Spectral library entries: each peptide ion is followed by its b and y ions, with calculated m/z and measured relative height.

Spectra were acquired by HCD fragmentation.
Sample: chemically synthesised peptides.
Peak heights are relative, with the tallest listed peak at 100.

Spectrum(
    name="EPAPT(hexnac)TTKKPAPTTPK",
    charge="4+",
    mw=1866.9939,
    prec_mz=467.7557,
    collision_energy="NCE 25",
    mz=[147.113, 244.166, 272.160, 345.213, 356.205, 420.253, 446.261, 484.300, 491.943, 524.294, 534.824, 543.314, 547.973, 580.324, 585.348, 614.351, 711.404, 737.412],
    abundance=[1.0, 20.0, 5.0, 2.0, 39.0, 8.0, 2.0, 2.0, 9.0, 100.0, 8.0, 28.0, 52.0, 2.0, 18.0, 7.0, 61.0, 5.0],
    ann=["y1", "y2", "y5^2", "y3", "y7^2", "y8^2", "y4", "y9^2", "y12^3", "y13^3", "y10^2", "y5", "y14^3", "y15^3", "y11^2", "y6", "y7", "y12^2"]
)

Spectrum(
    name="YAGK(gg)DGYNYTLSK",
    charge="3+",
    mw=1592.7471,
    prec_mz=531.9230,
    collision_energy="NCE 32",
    mz=[147.113, 234.145, 235.108, 347.229, 448.277, 611.340, 649.294, 651.820, 680.331, 706.315, 715.849, 725.383, 869.379, 888.446, 945.468, 983.422, 1060.495],
    abundance=[39.0, 100.0, 55.0, 48.0, 82.0, 75.0, 10.0, 25.0, 17.0, 14.0, 13.0, 74.0, 8.0, 17.0, 42.0, 8.0, 89.0],
    ann=["y1", "y2", "b2", "y3", "y4", "y5", "b5", "y10^2", "y11^2", "b6", "y12^2", "y6", "b7", "y7", "y8", "b8", "y9"]
)

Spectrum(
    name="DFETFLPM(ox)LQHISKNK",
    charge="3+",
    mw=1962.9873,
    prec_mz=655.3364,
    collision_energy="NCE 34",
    mz=[147.113, 261.156, 263.103, 363.716, 389.251, 392.145, 476.283, 484.288, 493.193, 557.805, 606.332, 662.874, 726.426, 736.408, 786.932, 851.453, 854.484, 967.568, 1114.604, 1211.656],
    abundance=[14.0, 27.0, 63.0, 1.0, 6.0, 19.0, 18.0, 1.0, 7.0, 5.0, 100.0, 21.0, 9.0, 14.0, 9.0, 6.0, 4.0, 5.0, 1.0, 12.0],
    ann=["y1", "y2", "b2", "y6^2", "y3", "b3", "y4", "y8^2", "b4", "y9^2", "y10^2", "y11^2", "y6", "y12^2", "y13^2", "y14^2", "y7", "y8", "y9", "y10"]
)

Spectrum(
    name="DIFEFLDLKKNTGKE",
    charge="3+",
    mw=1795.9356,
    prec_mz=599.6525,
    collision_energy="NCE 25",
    mz=[148.060, 229.118, 376.187, 459.274, 505.229, 516.788, 573.330, 646.864, 652.298, 711.385, 784.920],
    abundance=[1.0, 24.0, 4.0, 3.0, 2.0, 3.0, 6.0, 17.0, 1.0, 26.0, 100.0],
    ann=["y1", "b2", "b3", "y8^2", "b4", "y9^2", "y10^2", "y11^2", "b5", "y12^2", "y13^2"]
)

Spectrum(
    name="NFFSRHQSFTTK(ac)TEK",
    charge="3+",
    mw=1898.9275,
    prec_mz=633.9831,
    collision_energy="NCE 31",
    mz=[147.113, 262.119, 276.155, 377.203, 395.193, 409.187, 459.222, 502.738, 624.815, 626.797, 648.356, 652.320, 702.865, 746.381, 749.404, 789.379, 819.915, 893.450, 896.472, 983.504],
    abundance=[6.0, 9.0, 2.0, 7.0, 4.0, 2.0, 3.0, 6.0, 3.0, 2.0, 8.0, 5.0, 2.0, 35.0, 14.0, 8.0, 100.0, 12.0, 10.0, 17.0],
    ann=["y1", "b2", "y2", "y3", "b6^2", "b3", "b7^2", "b8^2", "y10^2", "b10^2", "y5", "b5", "y11^2", "y12^2", "y6", "b6", "y13^2", "y14^2", "y7", "y8"]
)

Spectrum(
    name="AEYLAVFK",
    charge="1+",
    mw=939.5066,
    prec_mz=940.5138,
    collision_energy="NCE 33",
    mz=[147.113, 201.087, 294.181, 364.150, 393.250, 464.287, 477.234, 548.271, 577.371, 647.340, 740.434, 794.408],
    abundance=[15.0, 26.0, 42.0, 100.0, 34.0, 36.0, 59.0, 82.0, 13.0, 20.0, 13.0, 3.0],
    ann=["y1", "b2", "y2", "b3", "y3", "y4", "b4", "b5", "y5", "b6", "y6", "b7"]
)

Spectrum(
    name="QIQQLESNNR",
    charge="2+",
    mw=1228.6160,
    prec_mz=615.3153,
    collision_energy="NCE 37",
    mz=[175.119, 242.150, 289.162, 370.208, 403.205, 490.237, 619.279, 732.363, 860.422, 988.481, 1101.565],
    abundance=[24.0, 29.0, 12.0, 22.0, 12.0, 94.0, 94.0, 88.0, 65.0, 100.0, 7.0],
    ann=["y1", "b2", "y2", "b3", "y3", "y4", "y5", "y6", "y7", "y8", "y9"]
)

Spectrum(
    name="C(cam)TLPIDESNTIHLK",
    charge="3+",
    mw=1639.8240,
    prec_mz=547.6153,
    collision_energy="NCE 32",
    mz=[147.113, 260.197, 262.086, 375.170, 397.256, 471.256, 472.222, 510.340, 585.307, 611.388, 633.838, 690.380, 700.333, 725.430, 812.462, 941.505, 1056.532],
    abundance=[56.0, 48.0, 44.0, 40.0, 36.0, 8.0, 24.0, 24.0, 16.0, 28.0, 100.0, 24.0, 20.0, 32.0, 48.0, 28.0, 60.0],
    ann=["y1", "y2", "b2", "b3", "y3", "y8^2", "b4", "y4", "b5", "y5", "y11^2", "y12^2", "b6", "y6", "y7", "y8", "y9"]
)

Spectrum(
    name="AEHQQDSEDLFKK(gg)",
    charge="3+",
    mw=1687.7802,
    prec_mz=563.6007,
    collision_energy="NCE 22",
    mz=[201.087, 261.156, 268.663, 297.635, 325.205, 338.146, 355.149, 382.719, 389.251, 398.665, 447.240, 463.186, 466.204, 520.699, 536.319, 548.269, 577.241, 594.263, 612.299, 649.403, 650.776, 676.328, 709.290, 714.823, 744.857, 764.430, 796.322, 893.473, 925.365, 980.505, 1040.392, 1153.476, 1300.544],
    abundance=[4.0, 13.0, 3.0, 2.0, 12.0, 5.0, 20.0, 16.0, 20.0, 21.0, 5.0, 32.0, 6.0, 74.0, 100.0, 5.0, 23.0, 11.0, 2.0, 29.0, 3.0, 3.0, 22.0, 3.0, 6.0, 56.0, 17.0, 11.0, 13.0, 5.0, 35.0, 5.0, 4.0],
    ann=["b2", "y1", "y3^2", "b5^2", "y4^2", "b3", "b6^2", "y5^2", "y2", "b7^2", "y6^2", "b8^2", "b4", "b9^2", "y3", "y8^2", "b10^2", "b5", "y9^2", "y4", "b11^2", "y10^2", "b6", "b12^2", "y11^2", "y5", "b7", "y6", "b8", "y7", "b9", "b10", "b11"]
)

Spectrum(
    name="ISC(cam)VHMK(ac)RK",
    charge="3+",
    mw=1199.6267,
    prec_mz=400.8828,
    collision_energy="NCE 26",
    mz=[201.123, 371.213, 420.747, 473.319, 500.763, 544.279, 604.360, 741.419, 840.487],
    abundance=[1.0, 6.0, 4.0, 2.0, 14.0, 100.0, 4.0, 6.0, 2.0],
    ann=["b2", "y5^2", "y6^2", "y3", "y7^2", "y8^2", "y4", "y5", "y6"]
)

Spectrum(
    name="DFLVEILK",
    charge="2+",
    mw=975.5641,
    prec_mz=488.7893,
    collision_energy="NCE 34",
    mz=[147.113, 260.197, 263.103, 357.742, 373.281, 376.187, 475.255, 502.324, 601.392, 604.298, 714.476],
    abundance=[22.0, 43.0, 73.0, 2.0, 26.0, 11.0, 2.0, 37.0, 88.0, 2.0, 100.0],
    ann=["y1", "y2", "b2", "y6^2", "y3", "b3", "b4", "y4", "y5", "b5", "y6"]
)

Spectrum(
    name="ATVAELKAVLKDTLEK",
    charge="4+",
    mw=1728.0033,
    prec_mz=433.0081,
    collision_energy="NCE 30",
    mz=[147.113, 173.092, 272.160, 343.198, 357.213, 382.236, 419.931, 472.240, 486.624, 519.647, 572.850, 629.392, 693.914, 729.432, 733.409, 778.967, 829.490, 846.493, 1016.599, 1144.694, 1257.778],
    abundance=[15.0, 57.0, 5.0, 4.0, 3.0, 2.0, 3.0, 4.0, 6.0, 1.0, 54.0, 75.0, 50.0, 100.0, 25.0, 3.0, 1.0, 1.0, 1.0, 5.0, 1.0],
    ann=["y1", "b2", "b3", "b4", "b7^2", "y10^3", "y11^3", "b5", "y13^3", "y14^3", "y10^2", "y11^2", "y12^2", "y13^2", "y6", "y14^2", "y15^2", "y7", "y9", "y10", "y11"]
)

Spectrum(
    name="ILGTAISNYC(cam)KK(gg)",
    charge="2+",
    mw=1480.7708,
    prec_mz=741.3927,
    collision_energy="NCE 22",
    mz=[227.175, 261.156, 284.197, 385.245, 389.251, 456.282, 549.281, 569.366, 599.798, 628.309, 656.398, 684.851, 712.345, 770.441, 826.388, 913.420, 933.504, 1026.504, 1093.535, 1097.541, 1198.589, 1221.630, 1255.610],
    abundance=[28.0, 24.0, 7.0, 13.0, 13.0, 38.0, 20.0, 25.0, 7.0, 75.0, 3.0, 51.0, 19.0, 5.0, 25.0, 100.0, 5.0, 51.0, 5.0, 31.0, 5.0, 8.0, 39.0],
    ann=["b2", "y1", "b3", "b4", "y2", "b5", "y3", "b6", "y9^2", "y10^2", "b7", "y11^2", "y4", "b8", "y5", "y6", "b9", "y7", "b10", "y8", "y9", "b11", "y10"]
)